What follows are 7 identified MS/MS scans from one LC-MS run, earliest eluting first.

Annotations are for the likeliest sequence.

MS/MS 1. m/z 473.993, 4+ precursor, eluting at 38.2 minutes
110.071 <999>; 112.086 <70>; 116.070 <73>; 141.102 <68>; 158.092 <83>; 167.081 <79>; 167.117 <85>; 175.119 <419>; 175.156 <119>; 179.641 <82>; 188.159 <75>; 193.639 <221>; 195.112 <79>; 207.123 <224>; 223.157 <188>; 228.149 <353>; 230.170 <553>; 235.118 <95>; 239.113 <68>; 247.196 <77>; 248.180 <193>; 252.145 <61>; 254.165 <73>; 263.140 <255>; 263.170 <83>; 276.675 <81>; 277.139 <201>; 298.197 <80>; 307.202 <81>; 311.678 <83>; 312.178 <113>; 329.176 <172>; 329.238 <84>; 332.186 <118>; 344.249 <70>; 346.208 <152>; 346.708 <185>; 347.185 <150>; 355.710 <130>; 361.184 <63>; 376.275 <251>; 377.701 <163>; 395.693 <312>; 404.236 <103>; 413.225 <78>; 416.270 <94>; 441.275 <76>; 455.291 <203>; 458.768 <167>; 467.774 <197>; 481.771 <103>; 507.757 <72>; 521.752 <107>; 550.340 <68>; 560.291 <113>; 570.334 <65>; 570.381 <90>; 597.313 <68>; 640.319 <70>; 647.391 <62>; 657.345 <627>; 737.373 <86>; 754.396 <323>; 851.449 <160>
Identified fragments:
mz,ion
110.071,immonium H
112.086,immonium R-NH3
158.092,y1-NH3
167.117,int PP-CO
175.119,y1
193.639,b1^2+
195.112,int PP
207.123,int PH-CO
228.149,b2-H3PO4^2+
230.170,whole tag
235.118,int PH
239.113,int TH
276.675,b3-H3PO4^2+
277.139,b2^2+
312.178,y2
329.176,y5^2+
355.710,b5-H3PO4^2+
361.184,b4^2+
377.701,y6^2+
395.693,b5-H2O^2+
404.236,b6-H3PO4^2+
413.225,y3
455.291,b2-H3PO4
521.752,b7^2+
560.291,y4
640.319,y5-NH3
657.345,y5
737.373,y6-NH3
754.396,y6
851.449,y7
Possible identities:
1) (+229.16)-RS(+79.97)PASPHPPPFTHR (confidence 0.99)
Protein's organism: Homo sapiens

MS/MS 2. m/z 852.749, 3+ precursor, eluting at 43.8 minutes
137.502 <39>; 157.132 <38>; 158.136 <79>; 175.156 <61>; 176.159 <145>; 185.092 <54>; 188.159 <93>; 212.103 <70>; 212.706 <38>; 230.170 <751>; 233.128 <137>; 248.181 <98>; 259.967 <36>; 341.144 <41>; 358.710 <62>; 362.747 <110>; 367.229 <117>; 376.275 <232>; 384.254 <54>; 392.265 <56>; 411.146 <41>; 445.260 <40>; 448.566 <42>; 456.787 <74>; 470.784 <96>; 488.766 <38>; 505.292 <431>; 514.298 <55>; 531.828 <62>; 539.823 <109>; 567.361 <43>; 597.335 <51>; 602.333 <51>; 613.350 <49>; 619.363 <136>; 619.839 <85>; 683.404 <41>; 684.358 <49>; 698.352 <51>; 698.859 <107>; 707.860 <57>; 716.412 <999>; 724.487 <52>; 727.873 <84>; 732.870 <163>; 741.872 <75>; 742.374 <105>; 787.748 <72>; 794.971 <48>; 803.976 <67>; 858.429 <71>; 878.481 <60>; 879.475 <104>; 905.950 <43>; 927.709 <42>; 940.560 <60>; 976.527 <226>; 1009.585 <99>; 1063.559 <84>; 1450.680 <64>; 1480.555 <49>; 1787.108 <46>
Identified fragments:
mz,ion
185.092,int SP
212.103,int PN
230.170,whole tag
341.144,int PNE
358.710,y4^2+
362.747,b2^2+
367.229,b1
376.275,y1
470.784,b4^2+
488.766,y6^2+
505.292,b5-H3PO4^2+
602.333,y3-NH3
619.363,y3
698.352,b8-H3PO4^2+
716.412,y4
724.487,b2
741.872,b9-H3PO4^2+
742.374,b9-H3PO4^2+ isotope
879.475,y5
940.560,b4
976.527,y6
1009.585,b5-H3PO4
1063.559,y7
Possible identities:
1) (+229.16)-HK(+229.16)SES(+79.97)PC(+57.02)ESPYPNEK(+229.16) (confidence 0.98)
Protein's organism: Homo sapiens

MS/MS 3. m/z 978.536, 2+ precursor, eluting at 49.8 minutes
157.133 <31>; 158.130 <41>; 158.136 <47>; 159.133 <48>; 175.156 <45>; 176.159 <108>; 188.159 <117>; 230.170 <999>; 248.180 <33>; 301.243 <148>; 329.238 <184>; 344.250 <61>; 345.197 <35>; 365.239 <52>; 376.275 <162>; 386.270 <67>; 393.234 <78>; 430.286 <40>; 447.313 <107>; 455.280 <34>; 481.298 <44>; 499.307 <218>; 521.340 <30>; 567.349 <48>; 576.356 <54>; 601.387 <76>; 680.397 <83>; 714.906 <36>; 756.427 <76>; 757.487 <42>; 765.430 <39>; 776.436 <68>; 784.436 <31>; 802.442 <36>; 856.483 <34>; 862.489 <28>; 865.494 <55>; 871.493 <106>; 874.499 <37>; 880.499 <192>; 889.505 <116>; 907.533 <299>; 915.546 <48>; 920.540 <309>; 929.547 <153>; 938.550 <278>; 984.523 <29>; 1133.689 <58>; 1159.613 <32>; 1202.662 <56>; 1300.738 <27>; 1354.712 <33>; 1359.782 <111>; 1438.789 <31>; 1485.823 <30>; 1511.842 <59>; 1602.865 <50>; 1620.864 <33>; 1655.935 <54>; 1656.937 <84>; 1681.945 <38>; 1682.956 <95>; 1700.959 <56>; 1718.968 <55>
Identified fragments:
mz,ion
230.170,whole tag
301.243,a1
329.238,b1
376.275,y1
430.286,b2
447.313,y2
499.307,b3-H3PO4
567.349,y6^2+
576.356,y3
680.397,y8^2+
714.906,y9-H3PO4^2+
765.430,y10-H3PO4^2+
776.436,y5
784.436,int PEK(+229.16)AE
929.547,p-H3PO4^2+
1133.689,y6
1359.782,y8
Possible identities:
1) (+229.16)-VTS(+79.97)PEK(+229.16)AEEAK(+229.16) (confidence 0.99)
Protein's organism: Homo sapiens

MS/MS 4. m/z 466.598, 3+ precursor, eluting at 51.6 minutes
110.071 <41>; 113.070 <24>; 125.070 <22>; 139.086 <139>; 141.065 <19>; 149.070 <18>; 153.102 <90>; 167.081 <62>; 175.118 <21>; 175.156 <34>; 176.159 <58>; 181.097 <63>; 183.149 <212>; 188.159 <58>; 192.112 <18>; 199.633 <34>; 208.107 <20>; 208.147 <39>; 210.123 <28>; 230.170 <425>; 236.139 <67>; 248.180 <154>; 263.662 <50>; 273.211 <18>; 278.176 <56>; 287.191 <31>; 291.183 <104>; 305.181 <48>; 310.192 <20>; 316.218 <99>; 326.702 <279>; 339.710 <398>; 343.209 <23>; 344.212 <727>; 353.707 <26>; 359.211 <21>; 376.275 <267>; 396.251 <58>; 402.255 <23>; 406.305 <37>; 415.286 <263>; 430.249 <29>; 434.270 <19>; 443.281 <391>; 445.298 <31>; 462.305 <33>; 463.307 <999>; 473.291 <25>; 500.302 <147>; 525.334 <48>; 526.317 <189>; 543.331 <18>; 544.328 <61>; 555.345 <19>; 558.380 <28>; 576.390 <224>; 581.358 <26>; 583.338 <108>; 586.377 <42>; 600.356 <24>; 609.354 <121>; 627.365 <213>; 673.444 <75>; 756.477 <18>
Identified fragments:
mz,ion
230.170,whole tag
316.218,a1
344.212,b1
376.275,y1
415.286,a2
443.281,b2
445.298,y2-H2O
463.307,y2
526.317,b3-H2O
544.328,b3
558.380,y3-H2O
576.390,y3
627.365,b4-H3PO4
673.444,y4
756.477,y5-H3PO4
Possible identities:
1) (+229.16)-NVTT(+79.97)PISK(+229.16) (confidence 0.95)
Protein's organism: Homo sapiens

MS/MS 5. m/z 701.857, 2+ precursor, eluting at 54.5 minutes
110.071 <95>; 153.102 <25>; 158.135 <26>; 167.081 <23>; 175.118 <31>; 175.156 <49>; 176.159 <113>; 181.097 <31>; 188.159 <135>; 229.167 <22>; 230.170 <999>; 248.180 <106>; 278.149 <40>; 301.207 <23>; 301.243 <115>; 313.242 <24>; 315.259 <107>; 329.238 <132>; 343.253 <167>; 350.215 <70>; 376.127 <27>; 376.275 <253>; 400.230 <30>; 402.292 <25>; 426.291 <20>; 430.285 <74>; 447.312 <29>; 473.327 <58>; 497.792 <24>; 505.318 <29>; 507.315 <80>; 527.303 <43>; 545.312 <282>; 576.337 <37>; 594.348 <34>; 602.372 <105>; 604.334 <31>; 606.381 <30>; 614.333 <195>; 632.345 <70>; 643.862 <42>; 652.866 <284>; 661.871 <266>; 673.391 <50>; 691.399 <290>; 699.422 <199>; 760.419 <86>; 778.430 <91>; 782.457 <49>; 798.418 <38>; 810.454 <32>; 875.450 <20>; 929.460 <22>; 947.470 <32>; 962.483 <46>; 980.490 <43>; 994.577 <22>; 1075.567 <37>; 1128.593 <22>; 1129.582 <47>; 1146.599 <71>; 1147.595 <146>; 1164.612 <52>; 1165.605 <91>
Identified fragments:
mz,ion
230.170,whole tag
315.259,a1
343.253,b1
376.275,y1
402.292,a2
430.285,b2
507.315,y2
527.303,b3-H2O
545.312,b3
576.337,y3-H2O
594.348,y3
614.333,b4-H3PO4
652.866,p-H3PO4^2+
673.391,y4-H2O
691.399,y4
760.419,y5-H3PO4
798.418,b6-H3PO4
875.450,y6-H3PO4
929.460,b7-H3PO4
962.483,y7-H3PO4
Possible identities:
1) (+229.16)-LSDS(+79.97)PSMK(+229.16) (confidence 0.95)
Protein's organism: Homo sapiens

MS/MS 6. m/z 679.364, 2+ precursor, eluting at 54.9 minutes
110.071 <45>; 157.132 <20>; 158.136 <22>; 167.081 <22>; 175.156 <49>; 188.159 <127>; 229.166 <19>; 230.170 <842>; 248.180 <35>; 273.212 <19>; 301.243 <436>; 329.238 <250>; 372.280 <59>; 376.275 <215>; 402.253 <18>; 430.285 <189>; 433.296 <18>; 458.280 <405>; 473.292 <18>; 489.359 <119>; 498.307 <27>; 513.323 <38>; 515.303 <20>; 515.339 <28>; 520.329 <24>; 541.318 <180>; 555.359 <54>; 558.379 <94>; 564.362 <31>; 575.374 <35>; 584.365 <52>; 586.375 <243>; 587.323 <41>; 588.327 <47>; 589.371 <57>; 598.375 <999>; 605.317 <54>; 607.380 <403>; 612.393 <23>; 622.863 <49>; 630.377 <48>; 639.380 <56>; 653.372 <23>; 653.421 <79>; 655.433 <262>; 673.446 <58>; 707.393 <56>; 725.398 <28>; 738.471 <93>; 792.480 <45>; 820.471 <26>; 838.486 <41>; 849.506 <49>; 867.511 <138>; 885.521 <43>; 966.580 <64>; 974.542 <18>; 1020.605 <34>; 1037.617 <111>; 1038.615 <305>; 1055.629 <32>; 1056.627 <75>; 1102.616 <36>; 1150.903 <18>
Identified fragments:
mz,ion
230.170,whole tag
301.243,a1
329.238,b1
376.275,y1
430.285,a2
458.280,b2
489.359,y2
541.318,b3-CH4SO
558.379,y3-H3PO4
605.317,b3
630.377,p-H3PO4^2+
655.433,y4-H3PO4
Possible identities:
1) (+229.16)-VEM(+15.99)PS(+79.97)LK(+229.16) (confidence 0.99)
Protein's organism: Homo sapiens

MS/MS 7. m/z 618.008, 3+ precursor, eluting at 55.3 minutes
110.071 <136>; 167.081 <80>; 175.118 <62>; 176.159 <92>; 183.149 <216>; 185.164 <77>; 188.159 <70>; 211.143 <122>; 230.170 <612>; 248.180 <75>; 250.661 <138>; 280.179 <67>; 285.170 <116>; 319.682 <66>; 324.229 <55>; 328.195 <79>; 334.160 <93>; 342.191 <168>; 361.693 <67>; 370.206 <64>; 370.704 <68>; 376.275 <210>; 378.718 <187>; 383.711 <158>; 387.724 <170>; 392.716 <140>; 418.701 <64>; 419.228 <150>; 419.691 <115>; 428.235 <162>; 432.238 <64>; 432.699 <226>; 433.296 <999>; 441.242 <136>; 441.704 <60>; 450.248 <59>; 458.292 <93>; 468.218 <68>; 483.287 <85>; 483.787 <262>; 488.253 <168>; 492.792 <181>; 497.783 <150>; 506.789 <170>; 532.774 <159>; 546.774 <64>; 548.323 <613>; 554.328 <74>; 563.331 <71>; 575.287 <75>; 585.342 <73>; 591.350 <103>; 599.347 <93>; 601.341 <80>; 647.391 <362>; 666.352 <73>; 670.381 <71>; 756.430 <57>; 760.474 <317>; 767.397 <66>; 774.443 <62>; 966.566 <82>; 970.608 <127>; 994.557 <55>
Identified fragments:
mz,ion
183.149,int PI-CO
211.143,int PI
230.170,whole tag
250.661,b2^2+
285.170,b3-H3PO4^2+
324.229,int PIL
334.160,b3^2+
342.191,b4-H3PO4^2+
376.275,y1
392.716,b5-H3PO4^2+
432.699,b5-H2O^2+
433.296,y2
441.242,b6-H3PO4^2+
441.704,b5^2+
483.287,b2-NH3
497.783,b7-H3PO4^2+
546.774,b7^2+
548.323,y3
554.328,b8-H3PO4^2+
585.342,p-H3PO4^3+
647.391,y4
760.474,y5
970.608,y7
994.557,b7-H3PO4
Possible identities:
1) (+229.16)-NRS(+79.97)NTPILVDGK(+229.16) (confidence 0.95)
Protein's organism: Homo sapiens

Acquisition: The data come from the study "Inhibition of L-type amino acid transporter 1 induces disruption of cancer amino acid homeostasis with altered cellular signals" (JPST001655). The sample was prepared from Homo sapiens. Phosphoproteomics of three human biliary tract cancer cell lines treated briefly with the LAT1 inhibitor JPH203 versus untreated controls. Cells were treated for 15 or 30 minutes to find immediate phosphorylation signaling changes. The sample: material: biliary tract cancer cells; strain: KKU-100; time: 30 min; extract: Fe(III)-IMAC phosphopeptide enrichment. Protein digestion was performed with trypsin. Data acquired on Q Exactive.